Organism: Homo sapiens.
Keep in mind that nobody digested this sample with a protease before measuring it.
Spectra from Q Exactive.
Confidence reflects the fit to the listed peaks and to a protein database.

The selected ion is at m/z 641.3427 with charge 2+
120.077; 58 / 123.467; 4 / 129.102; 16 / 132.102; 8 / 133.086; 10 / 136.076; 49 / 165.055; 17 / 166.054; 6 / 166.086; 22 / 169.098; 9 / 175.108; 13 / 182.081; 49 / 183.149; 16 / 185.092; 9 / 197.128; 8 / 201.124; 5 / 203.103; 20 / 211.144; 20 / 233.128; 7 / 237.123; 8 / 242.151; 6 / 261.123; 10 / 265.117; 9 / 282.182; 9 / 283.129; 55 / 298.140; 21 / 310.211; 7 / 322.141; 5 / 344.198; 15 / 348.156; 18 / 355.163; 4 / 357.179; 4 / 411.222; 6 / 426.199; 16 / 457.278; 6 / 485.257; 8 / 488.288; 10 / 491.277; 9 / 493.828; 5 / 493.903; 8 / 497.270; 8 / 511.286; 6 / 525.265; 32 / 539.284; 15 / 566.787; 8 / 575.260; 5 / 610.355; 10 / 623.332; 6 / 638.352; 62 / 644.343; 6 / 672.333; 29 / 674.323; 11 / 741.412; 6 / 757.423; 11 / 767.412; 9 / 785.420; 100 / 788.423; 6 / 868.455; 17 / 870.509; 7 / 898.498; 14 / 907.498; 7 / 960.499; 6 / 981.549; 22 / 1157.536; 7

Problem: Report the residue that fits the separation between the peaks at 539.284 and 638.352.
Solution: With a residue mass of 99.068, valine (V) matches the gap of 99.068.

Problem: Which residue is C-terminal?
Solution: Tyrosine, i.e. Y.

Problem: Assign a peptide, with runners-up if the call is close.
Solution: LPAEGAVFLTTY (almost certain, 99%)

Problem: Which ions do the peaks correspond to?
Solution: {"b8": 785.420, "b7": 638.352, "y2": 283.129, "immonium Y": 136.076, "y1": 182.081, "int. PAEGAV": 525.265, "b10-H2O": 981.549, "int. PAE": 298.140, "int. TT": 203.103, "b2": 211.144, "int. PAEGA": 426.199, "a2": 183.149, "b6": 539.284, "b9": 898.498, "int. TT-CO": 175.108, "a8": 757.423, "a7": 610.355, "int. PA": 169.098, "y2-H2O": 265.117, "b3": 282.182, "int. TT-H2O": 185.092, "b8-H2O": 767.412, "a9": 870.509, "a6": 511.286, "b4": 411.222, "int. PAEG": 355.163, "int. EGAV": 357.179}

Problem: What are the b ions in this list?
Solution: b2, b3, b4, b6, b7, b8 and b9.

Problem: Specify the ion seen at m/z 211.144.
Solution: Peak m/z 211.144 -> b2: the first 2 residues (LP), charge 1+.

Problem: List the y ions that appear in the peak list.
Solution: y1 and y2.

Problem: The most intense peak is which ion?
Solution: m/z 785.420 is identified as b8, representing the first 8 residues (LPAEGAVF), charge 1+.